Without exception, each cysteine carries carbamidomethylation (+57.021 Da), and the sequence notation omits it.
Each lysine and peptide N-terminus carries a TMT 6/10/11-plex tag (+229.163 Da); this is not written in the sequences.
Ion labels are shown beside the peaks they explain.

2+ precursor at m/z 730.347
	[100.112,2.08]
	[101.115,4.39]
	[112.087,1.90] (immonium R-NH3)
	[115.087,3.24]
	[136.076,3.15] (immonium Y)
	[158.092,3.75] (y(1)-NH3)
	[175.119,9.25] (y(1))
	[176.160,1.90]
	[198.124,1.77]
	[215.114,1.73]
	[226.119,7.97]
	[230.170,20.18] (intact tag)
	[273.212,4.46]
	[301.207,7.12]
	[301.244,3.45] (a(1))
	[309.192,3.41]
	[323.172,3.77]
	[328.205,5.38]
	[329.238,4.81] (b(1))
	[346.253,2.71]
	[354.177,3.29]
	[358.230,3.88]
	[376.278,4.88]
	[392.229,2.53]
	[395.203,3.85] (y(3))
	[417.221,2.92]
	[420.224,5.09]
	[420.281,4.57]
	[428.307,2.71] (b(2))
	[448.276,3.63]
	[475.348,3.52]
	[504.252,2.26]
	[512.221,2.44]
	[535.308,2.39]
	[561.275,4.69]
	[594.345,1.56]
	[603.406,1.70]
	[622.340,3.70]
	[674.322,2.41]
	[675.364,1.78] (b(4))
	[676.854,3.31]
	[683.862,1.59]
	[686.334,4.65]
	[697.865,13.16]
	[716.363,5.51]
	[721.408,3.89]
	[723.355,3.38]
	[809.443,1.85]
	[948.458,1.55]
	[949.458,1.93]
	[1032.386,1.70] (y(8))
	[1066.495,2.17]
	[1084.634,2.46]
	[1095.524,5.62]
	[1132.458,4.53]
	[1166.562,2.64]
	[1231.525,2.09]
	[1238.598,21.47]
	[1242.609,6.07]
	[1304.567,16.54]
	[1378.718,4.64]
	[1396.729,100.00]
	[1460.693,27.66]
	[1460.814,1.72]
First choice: VVCSCTEGYR, 90%
Monoisotopic mass: 1458.6798 Da
Intensity explained: 14%
Bond coverage: 5 of 9
Organism: Homo sapiens
Observed mass: 1458.679 Da
Order not shown by the fragments: C3-S4, C5-E7, G8-Y9

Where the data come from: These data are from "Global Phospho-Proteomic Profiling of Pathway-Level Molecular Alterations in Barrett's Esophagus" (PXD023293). The sample analysed here came from Homo sapiens. Sample details: material: esophageal biopsy; multiplexed: Barrett's esophagus, paired adjacent normal and non-Barrett's control biopsies. Proteolysis was carried out with trypsin. Acquisition instrument: Q Exactive HF-X. Processing: isotope clusters collapsed and converted to charge 1; other peaks left as measured.